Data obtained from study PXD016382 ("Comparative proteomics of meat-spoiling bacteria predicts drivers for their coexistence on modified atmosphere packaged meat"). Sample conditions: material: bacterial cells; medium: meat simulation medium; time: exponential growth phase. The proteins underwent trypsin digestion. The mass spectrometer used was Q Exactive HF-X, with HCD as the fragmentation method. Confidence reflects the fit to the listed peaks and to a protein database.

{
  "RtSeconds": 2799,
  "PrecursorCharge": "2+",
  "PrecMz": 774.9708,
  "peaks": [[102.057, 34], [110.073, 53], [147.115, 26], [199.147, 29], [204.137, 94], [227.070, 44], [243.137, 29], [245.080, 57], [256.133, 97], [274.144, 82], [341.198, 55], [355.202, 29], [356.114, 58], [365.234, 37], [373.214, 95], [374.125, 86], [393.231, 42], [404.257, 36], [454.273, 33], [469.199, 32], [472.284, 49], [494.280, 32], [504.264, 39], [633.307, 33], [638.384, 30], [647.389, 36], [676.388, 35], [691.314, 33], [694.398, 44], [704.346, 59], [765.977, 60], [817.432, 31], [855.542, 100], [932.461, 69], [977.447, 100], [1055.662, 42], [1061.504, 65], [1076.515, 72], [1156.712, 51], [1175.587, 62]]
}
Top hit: IAAHTTVPVAALSLGK
Conf.: 90%
Formula: C70H121N19O20
Precursor mass error: +15.2 ppm
Intensity explained: 34%
Bond coverage: 7 of 15
Neutral mass: 1547.927 Da
Peaks accounted for:
- 147.115: y1
- 204.137: y2
- 404.257: y4
- 855.542: y9
- 1055.662: y11
- 1156.712: y12
- 647.389: y13++
- 393.231: b4
- 494.280: b5
- 694.398: b7
- 638.384: y13-H2O++
- 676.388: b7-H2O
- 472.284: b10-H2O++
- 365.234: a4
- 110.073: immonium H
Another precursor seems to contribute: SSVVVVGTQWGDEGK, charge 2, m/z 774.40; its peaks: b3 274.144, b4 373.214, y6 691.314, y9 977.447, y10 1076.515, y11 1175.587